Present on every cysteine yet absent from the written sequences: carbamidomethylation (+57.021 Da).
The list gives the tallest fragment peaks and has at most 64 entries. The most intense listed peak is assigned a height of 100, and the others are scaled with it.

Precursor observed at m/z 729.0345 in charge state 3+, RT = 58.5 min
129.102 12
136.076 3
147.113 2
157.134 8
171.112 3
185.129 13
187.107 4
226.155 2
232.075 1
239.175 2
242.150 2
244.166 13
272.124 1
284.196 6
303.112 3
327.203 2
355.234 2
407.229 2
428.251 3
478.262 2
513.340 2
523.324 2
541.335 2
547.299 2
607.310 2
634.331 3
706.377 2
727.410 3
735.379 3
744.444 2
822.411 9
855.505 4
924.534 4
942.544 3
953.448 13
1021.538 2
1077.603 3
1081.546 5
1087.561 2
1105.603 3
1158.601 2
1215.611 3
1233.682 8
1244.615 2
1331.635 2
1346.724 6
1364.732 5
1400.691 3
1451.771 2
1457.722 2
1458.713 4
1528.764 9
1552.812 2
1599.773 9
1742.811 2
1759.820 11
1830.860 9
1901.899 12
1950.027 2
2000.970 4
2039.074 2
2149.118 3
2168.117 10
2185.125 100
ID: ALVAACAAGGQGHAMIVEAYPK
Assignment confidence: 0.99
Chemical formula: C95H153N27O28S2
Intensity explained: 39%
Cleavages seen: 16 of 21
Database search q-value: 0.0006
Source protein: Trifunctional enzyme subunit beta, mitochondrial (Hadhb, Q99JY0)
Location: 454-475
Organism: Mus musculus
Measured neutral mass: 2184.082 Da
Residues the ladder does not order: A1-L2, C6-A7, G10-Q11, A14-I16
Fragment annotation:
129.102 12 y1-H2O
136.076 3 immonium Y
147.113 2 y1
157.134 8 a2
171.112 3 ?
185.129 13 b2
187.107 4 ?
226.155 2 y2-H2O
232.075 1 ?
239.175 2 ?
242.150 2 internal VAA
244.166 13 y2
272.124 1 ?
284.196 6 b3
303.112 3 internal AAC
327.203 2 ?
355.234 2 b4
407.229 2 y3
428.251 3 ?
478.262 2 y4
513.340 2 ?
523.324 2 ?
541.335 2 ?
547.299 2 ?
607.310 2 y5
634.331 3 ?
706.377 2 y6
727.410 3 ?
735.379 3 ?
744.444 2 ?
822.411 9 ?
855.505 4 ?
924.534 4 ?
942.544 3 ?
953.448 13 b11-NH3
1021.538 2 y9
1077.603 3 ?
1081.546 5 ?
1087.561 2 ?
1105.603 3 ?
1158.601 2 y10
1215.611 3 y11
1233.682 8 ?
1244.615 2 ?
1331.635 2 ?
1346.724 6 ?
1364.732 5 ?
1400.691 3 y13
1451.771 2 ?
1457.722 2 y14
1458.713 4 ?
1528.764 9 y15
1552.812 2 ?
1599.773 9 ?
1742.811 2 y17-NH3
1759.820 11 y17
1830.860 9 y18
1901.899 12 y19
1950.027 2 ?
2000.970 4 y20
2039.074 2 ?
2149.118 3 ?
2168.117 10 ?
2185.125 100 ?

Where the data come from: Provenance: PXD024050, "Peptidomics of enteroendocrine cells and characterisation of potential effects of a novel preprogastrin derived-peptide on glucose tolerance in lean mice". organism=Mus musculus. No protease was used to prepare these peptides. Acquired on Q Exactive.